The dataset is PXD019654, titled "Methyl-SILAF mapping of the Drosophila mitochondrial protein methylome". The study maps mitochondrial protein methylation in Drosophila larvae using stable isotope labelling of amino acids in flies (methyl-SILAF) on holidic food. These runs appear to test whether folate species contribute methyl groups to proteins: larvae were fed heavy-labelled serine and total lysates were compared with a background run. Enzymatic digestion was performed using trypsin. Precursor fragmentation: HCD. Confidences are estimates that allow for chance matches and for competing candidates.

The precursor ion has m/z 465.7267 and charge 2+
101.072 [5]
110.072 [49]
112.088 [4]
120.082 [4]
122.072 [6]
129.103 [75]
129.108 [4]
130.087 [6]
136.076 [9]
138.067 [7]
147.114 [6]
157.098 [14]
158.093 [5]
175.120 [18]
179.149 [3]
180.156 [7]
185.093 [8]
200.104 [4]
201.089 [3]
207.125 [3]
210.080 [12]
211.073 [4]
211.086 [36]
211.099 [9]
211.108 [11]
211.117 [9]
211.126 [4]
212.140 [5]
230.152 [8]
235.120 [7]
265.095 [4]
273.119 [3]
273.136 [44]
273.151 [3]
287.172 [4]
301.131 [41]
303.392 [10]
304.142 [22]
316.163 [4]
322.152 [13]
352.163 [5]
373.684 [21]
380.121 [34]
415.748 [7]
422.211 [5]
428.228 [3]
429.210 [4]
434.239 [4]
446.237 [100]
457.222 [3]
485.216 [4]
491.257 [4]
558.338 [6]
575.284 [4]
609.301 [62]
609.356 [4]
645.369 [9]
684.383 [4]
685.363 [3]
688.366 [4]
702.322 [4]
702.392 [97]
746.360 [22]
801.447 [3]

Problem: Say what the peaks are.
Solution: 110.07 -> immonium H; 112.09 -> immonium R-NH3; 136.08 -> immonium Y; 157.10 -> a2; 158.09 -> y1-NH3; 175.12 -> y1; 185.09 -> b2; 304.14 -> b3-H2O; 322.15 -> b3; 373.68 -> y6^2; 422.21 -> y7^2; 428.23 -> y4-H2O; 429.21 -> y4-NH3; 446.24 -> y4; 457.22 -> a4; 485.22 -> b4; 609.30 -> y5; 746.36 -> y6

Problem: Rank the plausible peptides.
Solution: SPHYPSSR [firm, 99%]